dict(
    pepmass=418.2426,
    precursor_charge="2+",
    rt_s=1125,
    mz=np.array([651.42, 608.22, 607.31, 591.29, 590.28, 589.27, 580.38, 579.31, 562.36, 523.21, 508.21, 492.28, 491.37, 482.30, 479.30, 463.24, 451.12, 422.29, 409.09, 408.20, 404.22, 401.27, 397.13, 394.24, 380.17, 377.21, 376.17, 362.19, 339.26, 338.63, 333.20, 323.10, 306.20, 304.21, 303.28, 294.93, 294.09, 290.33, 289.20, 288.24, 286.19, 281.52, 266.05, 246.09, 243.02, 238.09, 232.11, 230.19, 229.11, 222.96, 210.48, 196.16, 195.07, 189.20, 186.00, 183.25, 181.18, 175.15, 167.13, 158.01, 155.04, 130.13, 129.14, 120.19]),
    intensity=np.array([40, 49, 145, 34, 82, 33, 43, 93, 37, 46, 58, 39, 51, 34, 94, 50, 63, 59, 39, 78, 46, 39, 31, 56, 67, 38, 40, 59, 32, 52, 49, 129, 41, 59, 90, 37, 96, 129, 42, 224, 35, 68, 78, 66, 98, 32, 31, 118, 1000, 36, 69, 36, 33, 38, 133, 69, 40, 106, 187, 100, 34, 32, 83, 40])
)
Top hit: KH(cam)ANVPL
Confidence in the match: 0.40
Runners-up: (cam)-KHANVPL (prob. 0.30); K(cam)HANVPL (prob. 0.20)
Source protein: Propionyl-CoA carboxylase beta chain, mitochondrial (Pccb, P07633)
Species: Rattus norvegicus
What each peak is under the best match: y2 229.11, b2-NH3 306.20, b2 323.10, b3-H2O 376.17, b3 394.24, b4 508.21, a5 579.31, b5-H2O 589.27, b5-NH3 590.28, b5-NH3+i 591.29, b5 607.31, b5+i 608.22

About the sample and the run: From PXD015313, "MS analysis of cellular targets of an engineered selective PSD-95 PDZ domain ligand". The material is from Rattus norvegicus. Recorded for this sample: strain: Sprague-Dawley; material: brain lysate pull-down; extract: streptavidin pull-down, in-gel tryptic digest. The digest was prepared with trypsin. Tandem mass spectra were obtained on Orbitrap Fusion Lumos by means of HCD fragmentation. Expect fragment mass errors of up to 0.5 m/z.